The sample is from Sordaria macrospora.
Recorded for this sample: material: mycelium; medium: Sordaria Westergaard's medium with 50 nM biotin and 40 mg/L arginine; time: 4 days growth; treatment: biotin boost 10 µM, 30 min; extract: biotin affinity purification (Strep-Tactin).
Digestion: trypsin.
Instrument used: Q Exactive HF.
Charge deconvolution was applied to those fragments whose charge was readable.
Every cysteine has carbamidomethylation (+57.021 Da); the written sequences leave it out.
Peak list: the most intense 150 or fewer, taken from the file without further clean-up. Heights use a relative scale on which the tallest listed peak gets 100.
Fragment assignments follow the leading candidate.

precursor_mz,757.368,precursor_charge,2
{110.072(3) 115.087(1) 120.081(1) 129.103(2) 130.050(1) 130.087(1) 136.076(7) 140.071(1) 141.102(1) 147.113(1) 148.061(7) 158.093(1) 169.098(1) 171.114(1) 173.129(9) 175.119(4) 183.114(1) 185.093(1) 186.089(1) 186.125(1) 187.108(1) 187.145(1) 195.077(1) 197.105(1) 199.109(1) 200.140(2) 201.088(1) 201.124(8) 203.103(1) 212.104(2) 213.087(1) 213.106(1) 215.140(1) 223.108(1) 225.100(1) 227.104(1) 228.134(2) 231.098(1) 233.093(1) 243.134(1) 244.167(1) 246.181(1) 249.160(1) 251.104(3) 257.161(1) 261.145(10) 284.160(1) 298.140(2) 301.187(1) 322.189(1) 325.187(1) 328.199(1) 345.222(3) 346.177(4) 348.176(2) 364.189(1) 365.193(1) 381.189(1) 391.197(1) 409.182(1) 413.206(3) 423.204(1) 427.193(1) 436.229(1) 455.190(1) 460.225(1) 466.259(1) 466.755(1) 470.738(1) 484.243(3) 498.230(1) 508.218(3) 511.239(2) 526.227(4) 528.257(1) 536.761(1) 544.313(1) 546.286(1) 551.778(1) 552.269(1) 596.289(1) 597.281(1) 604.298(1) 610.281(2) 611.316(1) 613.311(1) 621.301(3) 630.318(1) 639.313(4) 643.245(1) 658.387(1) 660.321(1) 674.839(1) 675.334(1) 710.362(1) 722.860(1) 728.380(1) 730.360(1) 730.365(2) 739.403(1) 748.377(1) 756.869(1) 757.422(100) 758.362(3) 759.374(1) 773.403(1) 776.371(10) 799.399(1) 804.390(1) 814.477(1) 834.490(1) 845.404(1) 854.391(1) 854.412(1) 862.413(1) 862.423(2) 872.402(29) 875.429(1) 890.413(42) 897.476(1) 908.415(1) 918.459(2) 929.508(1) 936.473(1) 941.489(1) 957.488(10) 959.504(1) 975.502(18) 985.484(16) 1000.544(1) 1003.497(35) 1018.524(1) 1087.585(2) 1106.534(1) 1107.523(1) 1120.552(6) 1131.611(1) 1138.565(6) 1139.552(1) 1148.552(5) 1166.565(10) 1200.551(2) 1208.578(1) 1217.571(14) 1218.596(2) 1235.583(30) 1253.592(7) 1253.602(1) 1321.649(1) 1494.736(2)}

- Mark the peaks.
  [(890.413, "b8"), (1003.497, "b9"), (1235.583, "b11-18"), (872.402, "b8-18"), (975.502, "a9"), (985.484, "b9-18"), (1166.565, "b10"), (261.145, "y2"), (776.371, "b7"), (173.129, "internal SL-28"), (201.124, "internal SL"), (1253.592, "b11"), (148.061, "y1"), (136.076, "imm Y"), (1138.565, "a10"), (1148.552, "b10-18"), (639.313, "b6"), (346.177, "internal LYS-18"), (526.227, "b5"), (251.104, "internal YS"), (110.072, "imm H"), (508.218, "b5-18"), (621.301, "b6-18"), (348.176, "y3"), (228.134, "internal NL"), (200.140, "internal NL-28"), (862.423, "a8"), (511.239, "y4"), (455.190, "b4"), (365.193, "internal LHN"), (233.093, "internal YS-18"), (364.189, "internal LYS"), (213.087, "b2-18"), (498.230, "a5"), (130.050, "y1-18"), (611.316, "a6"), (322.189, "internal HAL"), (391.197, "internal NLY"), (243.134, "y2-18"), (748.377, "a7"), (675.334, "b12-17(2+)"), (528.257, "internal HNLY"), (427.193, "a4"), (436.229, "internal ALHN"), (203.103, "a2"), (875.429, "y7"), (674.839, "b12-18(2+)"), (231.098, "b2"), (225.100, "internal SH"), (197.105, "internal SH-28"), (223.108, "internal YS-28"), (183.114, "internal SL-18")]

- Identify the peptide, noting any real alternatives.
  ETSHALHNLYSLE
Chance of being right: 99%

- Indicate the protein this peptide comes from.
  Pyruvate carboxylase (SMACR_05967, A0A8S8ZUM7), residues 566 to 578.